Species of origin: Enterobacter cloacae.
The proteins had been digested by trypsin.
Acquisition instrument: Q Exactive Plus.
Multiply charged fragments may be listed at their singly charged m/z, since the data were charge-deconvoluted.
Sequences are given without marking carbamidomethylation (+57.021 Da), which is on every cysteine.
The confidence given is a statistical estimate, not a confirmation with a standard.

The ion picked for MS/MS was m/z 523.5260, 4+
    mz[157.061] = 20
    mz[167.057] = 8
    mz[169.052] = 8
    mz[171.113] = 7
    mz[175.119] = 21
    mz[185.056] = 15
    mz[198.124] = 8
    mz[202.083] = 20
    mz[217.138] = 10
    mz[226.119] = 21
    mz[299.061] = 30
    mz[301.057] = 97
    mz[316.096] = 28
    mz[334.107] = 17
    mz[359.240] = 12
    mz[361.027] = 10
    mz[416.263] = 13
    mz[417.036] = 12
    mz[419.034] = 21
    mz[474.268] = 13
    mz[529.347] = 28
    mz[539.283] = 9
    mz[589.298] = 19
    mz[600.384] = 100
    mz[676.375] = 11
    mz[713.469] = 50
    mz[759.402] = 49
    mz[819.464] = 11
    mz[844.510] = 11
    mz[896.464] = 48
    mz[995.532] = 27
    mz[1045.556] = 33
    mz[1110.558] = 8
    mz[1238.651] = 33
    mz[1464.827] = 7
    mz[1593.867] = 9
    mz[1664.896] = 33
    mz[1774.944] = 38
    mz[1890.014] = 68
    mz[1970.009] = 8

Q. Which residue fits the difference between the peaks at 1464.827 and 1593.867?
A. The gap comes to 129.040. The residue that fits is glutamate (E), residue mass 129.043.

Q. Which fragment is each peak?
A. y1+ +R 175.119, y3+ +AL 359.240, y4+ +D 474.268, y5+ +D 589.298, y7+ +GI 759.402, y8+ +H 896.464, y9+ +V 995.532, y10+ +D 1110.558, y11+ +K 1238.651, y12++ +I 676.375, y13+ +L 1464.827, y14+ +E 1593.867, y15+ +A 1664.896, y17+ +PQ 1890.014, b2+ +SN 202.083, y16-H2O+ 1774.944, b2-NH3+ 185.056, internal-GI 171.113, internal-PQ-CO 198.124, internal-PQ 226.119, internal-PQAEL 539.283

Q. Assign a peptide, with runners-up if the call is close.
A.
* SNPQAELIKDVHGIDDALR (prob. 99%)

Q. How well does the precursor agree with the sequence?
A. The deviation from the calculated m/z of 523.5262 is -0.4 ppm.

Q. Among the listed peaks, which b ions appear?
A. b2.

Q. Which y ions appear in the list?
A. y1, y3, y4, y5, y7, y8, y9, y10, y11, y12, y13, y14, y15 and y17.

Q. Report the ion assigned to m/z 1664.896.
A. Identity of m/z 1664.896: y15+ - the last 15 residues (AELIKDVHGIDDALR), charge 1+.